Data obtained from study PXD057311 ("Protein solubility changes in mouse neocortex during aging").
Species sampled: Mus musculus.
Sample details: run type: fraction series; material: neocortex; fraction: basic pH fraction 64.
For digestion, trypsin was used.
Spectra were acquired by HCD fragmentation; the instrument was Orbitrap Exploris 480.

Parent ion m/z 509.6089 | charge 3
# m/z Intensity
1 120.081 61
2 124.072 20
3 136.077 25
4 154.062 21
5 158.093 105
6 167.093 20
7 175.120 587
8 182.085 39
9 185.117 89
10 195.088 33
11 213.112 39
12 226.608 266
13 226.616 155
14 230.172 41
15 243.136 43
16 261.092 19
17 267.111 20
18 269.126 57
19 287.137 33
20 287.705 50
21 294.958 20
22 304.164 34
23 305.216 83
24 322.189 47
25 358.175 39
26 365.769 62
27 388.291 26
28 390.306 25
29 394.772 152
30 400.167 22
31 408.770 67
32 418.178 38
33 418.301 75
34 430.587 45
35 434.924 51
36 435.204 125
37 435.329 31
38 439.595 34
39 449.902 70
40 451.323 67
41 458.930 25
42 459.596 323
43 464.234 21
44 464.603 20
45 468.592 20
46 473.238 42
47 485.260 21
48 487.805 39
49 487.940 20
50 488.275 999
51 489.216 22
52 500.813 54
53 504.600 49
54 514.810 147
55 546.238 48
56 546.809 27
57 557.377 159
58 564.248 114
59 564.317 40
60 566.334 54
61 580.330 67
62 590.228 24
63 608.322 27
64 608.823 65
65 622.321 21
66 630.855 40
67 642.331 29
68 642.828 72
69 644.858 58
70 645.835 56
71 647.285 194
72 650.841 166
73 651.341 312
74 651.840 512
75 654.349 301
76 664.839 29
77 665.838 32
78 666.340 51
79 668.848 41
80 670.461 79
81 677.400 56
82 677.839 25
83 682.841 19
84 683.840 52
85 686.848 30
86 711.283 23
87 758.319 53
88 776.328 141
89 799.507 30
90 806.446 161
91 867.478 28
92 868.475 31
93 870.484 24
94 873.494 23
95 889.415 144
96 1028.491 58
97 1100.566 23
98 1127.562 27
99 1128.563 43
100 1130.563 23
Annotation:
y1 +R 175.120
y2 +E 304.164
y3 +M 435.204
y4 +E 564.248
y5 +M[+15.9949] 711.283
b1 +[+304.2071]-L 418.301
b2++ +R 287.705
b4++ +LE 408.770
b6++ +M[+15.9949]E 546.809
y1-NH3 158.093
y2-NH3 287.137
y3-NH3 418.178
y4-H2O 546.238
y5-CH4SO 647.285
y6-CH4SO 776.328
y7-CH4SO 889.415
b2-NH3 557.377
b3-NH3 670.461
b4-NH3 799.507
a1 390.306
p-CH4SO+++ 488.275
cleaved tag 305.216
Call: [+304.2071]-LRLEM[+15.9949]EMER
Chance of being right: 0.99
Modified residues: a TMTpro tag on the N-terminus and oxidation on M5
Calculated monoisotopic mass: 1525.7917 Da
Error: +8.6 ppm
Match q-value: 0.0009
Organism: Mus musculus
Observed mass: 1525.805 Da
Residues whose order the peaks leave open: L3-E4